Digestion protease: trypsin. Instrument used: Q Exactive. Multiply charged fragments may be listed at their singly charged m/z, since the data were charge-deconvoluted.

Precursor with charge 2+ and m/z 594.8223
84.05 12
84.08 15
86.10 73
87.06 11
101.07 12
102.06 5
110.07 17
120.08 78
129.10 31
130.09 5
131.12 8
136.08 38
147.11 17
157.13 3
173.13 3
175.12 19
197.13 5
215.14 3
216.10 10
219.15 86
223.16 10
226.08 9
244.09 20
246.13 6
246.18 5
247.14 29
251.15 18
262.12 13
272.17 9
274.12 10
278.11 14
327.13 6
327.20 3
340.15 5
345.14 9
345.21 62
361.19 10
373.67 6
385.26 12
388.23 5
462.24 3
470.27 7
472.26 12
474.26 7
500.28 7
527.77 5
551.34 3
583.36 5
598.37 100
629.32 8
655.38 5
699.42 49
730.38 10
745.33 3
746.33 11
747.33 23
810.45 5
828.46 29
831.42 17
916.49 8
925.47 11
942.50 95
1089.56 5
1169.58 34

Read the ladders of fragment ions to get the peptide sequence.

The precursor is at m/z 594.8223, its charge is 2+, and its neutral mass is 1187.630 Da.

With water plus a proton (19.018) as the starting point, the y ladder from the C-terminus reads:
y1 175.12: +156.10 = R
y3 388.23: +213.11 = a gap that fits G + R, or N + V (order open)
y5 598.37: +210.14 = a gap that fits L/I + P (order open)
y6 699.42: +101.05 = T
y7 828.46: +129.04 = E
y8 942.50: +114.04 = N
y9 1089.56: +147.06 = F
Step from the final y ion to the whole peptide (MH+): 99.08 = V

Reading from the N-terminal end, the b series starts at a proton (1.007):
b2 247.14: +246.13 = a gap that fits F + V (order open)
b3 361.19: +114.05 = N

Together the steps give VFNET[210.14][213.11]R, with each open stretch written as its mass.

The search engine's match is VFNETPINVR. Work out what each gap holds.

210.14 Da is PI, whose residues add up to 210.137.
213.11 Da is NV, whose residues add up to 213.111.
Whole peptide: calculated 1187.630 Da, measured 1187.630.

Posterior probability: 0.99
Annotated peaks: 84.05 immonium E-H2O; 86.10 immonium L/I; 87.06 immonium N; 102.06 immonium E; 120.08 immonium F; 175.12 y1; 216.10 int(NE-CO); 219.15 a2; 226.08 int(NE-H2O); 244.09 int(NE); 247.14 b2; 262.12 int(FN); 327.13 int(NET-H2O); 327.20 int(INV); 345.14 int(NET); 361.19 b3; 388.23 y3; 598.37 y5; 699.42 y6; 810.45 y7-H2O; 828.46 y7; 925.47 y8-NH3; 942.50 y8; 1089.56 y9